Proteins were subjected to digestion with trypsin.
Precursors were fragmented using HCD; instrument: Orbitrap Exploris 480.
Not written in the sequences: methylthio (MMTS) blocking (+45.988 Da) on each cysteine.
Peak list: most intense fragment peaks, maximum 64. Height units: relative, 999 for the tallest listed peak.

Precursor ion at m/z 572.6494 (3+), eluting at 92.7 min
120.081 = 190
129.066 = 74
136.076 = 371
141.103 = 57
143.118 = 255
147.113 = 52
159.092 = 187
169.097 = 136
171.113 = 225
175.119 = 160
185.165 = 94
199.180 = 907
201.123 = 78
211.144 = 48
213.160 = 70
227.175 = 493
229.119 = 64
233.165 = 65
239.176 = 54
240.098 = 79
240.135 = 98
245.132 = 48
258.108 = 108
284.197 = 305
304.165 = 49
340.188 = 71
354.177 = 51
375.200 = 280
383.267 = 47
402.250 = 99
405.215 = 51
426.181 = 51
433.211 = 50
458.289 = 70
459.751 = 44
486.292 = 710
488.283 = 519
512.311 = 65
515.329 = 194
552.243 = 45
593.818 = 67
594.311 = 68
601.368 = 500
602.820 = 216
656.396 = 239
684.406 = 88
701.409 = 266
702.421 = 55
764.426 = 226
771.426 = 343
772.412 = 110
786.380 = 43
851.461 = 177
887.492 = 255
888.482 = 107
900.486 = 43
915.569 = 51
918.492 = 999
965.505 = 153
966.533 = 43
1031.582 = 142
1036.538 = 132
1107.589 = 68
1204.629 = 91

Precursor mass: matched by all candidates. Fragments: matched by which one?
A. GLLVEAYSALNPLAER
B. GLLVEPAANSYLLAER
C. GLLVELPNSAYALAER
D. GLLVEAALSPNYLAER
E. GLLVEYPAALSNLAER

B; GLLVEPAANSYLLAER.

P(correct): 0.99
Peak annotations:
  136.076 immonium Y
  143.118 a2
  171.113 b2
  175.119 y1
  240.135 internal-PAA
  284.197 b3
  304.165 y2
  354.177 internal-PAAN
  375.200 y3
  383.267 b4
  488.283 y4
  512.311 b5
  593.818 y11-H2O++
  594.311 y11-NH3++
  601.368 y5
  602.820 y11++
  764.426 y6
  851.461 y7
  965.505 y8
  1036.538 y9
  1107.589 y10
  1204.629 y11